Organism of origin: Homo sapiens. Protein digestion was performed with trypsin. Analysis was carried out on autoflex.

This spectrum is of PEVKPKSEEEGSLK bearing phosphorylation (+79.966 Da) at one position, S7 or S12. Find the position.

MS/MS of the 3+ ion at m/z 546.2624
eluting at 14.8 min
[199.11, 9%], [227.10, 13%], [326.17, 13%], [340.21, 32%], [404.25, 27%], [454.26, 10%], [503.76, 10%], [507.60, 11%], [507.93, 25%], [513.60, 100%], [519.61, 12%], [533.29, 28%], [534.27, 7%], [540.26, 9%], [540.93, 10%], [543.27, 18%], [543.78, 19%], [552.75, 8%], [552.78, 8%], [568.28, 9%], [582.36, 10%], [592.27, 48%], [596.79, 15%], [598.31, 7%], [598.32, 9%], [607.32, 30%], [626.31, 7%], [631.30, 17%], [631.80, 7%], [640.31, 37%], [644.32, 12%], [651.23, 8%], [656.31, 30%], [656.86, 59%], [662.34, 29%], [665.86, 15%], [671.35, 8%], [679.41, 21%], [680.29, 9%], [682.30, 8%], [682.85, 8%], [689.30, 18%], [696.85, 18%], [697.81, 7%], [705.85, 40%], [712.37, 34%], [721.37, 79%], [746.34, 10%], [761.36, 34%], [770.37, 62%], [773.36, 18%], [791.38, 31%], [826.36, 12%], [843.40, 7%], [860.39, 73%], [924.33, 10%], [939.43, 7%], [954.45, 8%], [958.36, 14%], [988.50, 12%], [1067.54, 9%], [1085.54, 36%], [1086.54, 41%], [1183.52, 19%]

Localization to S7 is in line with y5 at 533.29, y6 at 662.34 and y7 at 791.38; localization to S12 is not. The location is S7: PEVKPKS[Phospho]EEEGSLK.

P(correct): 99%
Fragment ions:
199.11	a2
227.10	b2
326.17	b3
340.21	b6^2
404.25	y4
454.26	b4
503.76	b9-H3PO4^2
513.60	precursor-H3PO4^3
533.29	y5
540.26	precursor-H2O^3
543.27	y10-H3PO4^2
543.78	y10-H3PO4^2 iso1
552.75	b9^2
568.28	b10-H3PO4^2
592.27	y10^2
596.79	b11-H3PO4^2
607.32	y11-H3PO4^2
640.31	b12-H3PO4^2
644.32	y6-H2O
651.23	internal PKS[Phospho]EE
656.31	y11^2
656.86	y12-H3PO4^2
662.34	y6
679.41	b6
680.29	b12-H2O^2
689.30	b12^2
696.85	b13-H3PO4^2
705.85	y12^2
721.37	y13-H3PO4^2
761.36	y13-H2O^2
770.37	y13^2
773.36	y7-H2O
791.38	y7
860.39	y8-H3PO4
958.36	y8
988.50	y9-H3PO4
1085.54	y10-H3PO4
1086.54	y10-H3PO4 iso1
1183.52	y10